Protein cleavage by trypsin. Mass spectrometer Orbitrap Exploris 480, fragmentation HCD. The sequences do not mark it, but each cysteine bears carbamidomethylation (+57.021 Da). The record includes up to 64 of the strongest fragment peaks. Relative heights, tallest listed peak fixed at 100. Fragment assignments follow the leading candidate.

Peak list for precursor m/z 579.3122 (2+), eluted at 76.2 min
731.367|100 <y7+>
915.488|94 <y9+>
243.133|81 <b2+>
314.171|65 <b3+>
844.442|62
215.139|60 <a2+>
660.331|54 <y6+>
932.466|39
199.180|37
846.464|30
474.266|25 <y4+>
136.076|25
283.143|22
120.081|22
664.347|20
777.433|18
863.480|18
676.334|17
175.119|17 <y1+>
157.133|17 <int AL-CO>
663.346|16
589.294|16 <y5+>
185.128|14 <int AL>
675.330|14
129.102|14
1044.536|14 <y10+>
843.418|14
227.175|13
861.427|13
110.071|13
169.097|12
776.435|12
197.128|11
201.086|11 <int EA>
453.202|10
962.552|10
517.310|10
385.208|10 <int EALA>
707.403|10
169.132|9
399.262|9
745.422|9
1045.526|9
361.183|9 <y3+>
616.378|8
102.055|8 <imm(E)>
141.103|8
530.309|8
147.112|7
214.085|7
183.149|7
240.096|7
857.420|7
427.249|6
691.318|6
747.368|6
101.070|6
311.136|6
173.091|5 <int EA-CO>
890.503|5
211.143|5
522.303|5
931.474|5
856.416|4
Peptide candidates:
  LEALAADLGER	0.99
PTMs: none
Molecular formula: C49H84N14O18
Theoretical neutral mass: 1156.6088 Da
Precursor error: +0.9 ppm
Residues whose order the peaks leave open: G9-E10